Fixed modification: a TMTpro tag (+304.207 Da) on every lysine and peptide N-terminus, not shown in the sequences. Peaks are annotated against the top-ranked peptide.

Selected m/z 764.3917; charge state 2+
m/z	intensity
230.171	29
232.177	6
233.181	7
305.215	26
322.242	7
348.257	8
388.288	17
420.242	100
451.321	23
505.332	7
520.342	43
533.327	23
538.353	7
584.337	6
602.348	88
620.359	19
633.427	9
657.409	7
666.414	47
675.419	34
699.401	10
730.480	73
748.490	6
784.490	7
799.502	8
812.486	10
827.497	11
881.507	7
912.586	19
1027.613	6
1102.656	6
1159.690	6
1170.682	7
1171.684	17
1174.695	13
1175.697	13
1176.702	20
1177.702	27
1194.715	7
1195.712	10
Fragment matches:
y1 451.321
b1 420.242
b2 533.327
y2-H3PO4 520.342
y3-H3PO4 633.427
y4-H3PO4 730.480
b3-H3PO4 602.348
b4-H3PO4 699.401
b5-H3PO4 812.486
a2 505.332
whole tag 305.215
Suggested sequence: DLS(+79.97)PIS(+79.97)K (firm, 99%)
Error: +2.9 ppm
Species: Mus musculus
Observed mass: 1526.769 Da

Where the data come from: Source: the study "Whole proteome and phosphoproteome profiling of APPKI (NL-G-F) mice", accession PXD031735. Source species: Mus musculus. The digest was prepared with trypsin. The instrument in this experiment was Q Exactive HF; ions were fragmented by HCD.